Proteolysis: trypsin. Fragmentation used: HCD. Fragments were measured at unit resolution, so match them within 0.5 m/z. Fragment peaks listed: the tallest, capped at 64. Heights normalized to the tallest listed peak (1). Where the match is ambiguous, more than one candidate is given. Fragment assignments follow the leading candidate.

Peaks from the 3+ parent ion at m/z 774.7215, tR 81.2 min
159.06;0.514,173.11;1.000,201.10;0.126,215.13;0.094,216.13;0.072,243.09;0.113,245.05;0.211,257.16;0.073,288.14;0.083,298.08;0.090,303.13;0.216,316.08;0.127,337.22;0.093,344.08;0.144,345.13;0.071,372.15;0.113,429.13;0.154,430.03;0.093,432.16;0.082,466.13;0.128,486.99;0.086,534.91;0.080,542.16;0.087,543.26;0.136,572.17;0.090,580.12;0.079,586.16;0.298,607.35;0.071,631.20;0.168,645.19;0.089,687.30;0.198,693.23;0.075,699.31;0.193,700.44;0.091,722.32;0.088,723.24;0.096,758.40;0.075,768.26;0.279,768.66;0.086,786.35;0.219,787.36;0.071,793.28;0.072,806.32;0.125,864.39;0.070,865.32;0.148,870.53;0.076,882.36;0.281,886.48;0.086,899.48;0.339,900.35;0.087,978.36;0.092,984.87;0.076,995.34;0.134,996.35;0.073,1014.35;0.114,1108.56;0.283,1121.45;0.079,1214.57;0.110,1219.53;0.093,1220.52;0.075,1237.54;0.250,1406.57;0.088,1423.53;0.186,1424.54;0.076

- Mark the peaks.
  - y2, 303.13
- y3, 432.16
- y5, 631.20
- y5^2, 316.08
- y6, 768.26
- y7, 882.36
- y8, 995.34
- y9, 1108.56
- y10, 1237.54
- y11, 1423.53
- b2, 201.10
- b6, 572.17
- b7, 687.30
- b7^2, 344.08
- b8, 786.35
- b9, 899.48
- b10^2, 543.26
- b11, 1214.57
- y4-H2O, 542.16
- y7-H2O, 864.39
- y7-NH3, 865.32
- y8-NH3, 978.36
- y10-H2O, 1219.53
- y11-NH3, 1406.57
- a2, 173.11
- a8, 758.40
- immonium W, 159.06
- b8+i, 787.36
- b9+i, 900.35
- y8+i, 996.35
- y11+i, 1424.54

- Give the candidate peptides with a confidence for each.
    TVGGKEDVIWELLNHAQEHF (prob. 99%)

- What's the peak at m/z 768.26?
  The ion y6 accounts for m/z 768.26: the last 6 residues (HAQEHF), charge 1+.

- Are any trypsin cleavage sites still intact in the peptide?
  1 altogether: after K5.

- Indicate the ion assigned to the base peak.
  m/z 173.11 is identified as a2, representing the first 2 residues (TV), charge 1+, minus CO.

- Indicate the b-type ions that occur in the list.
  b2, b6, b7, b8, b9, b10 and b11.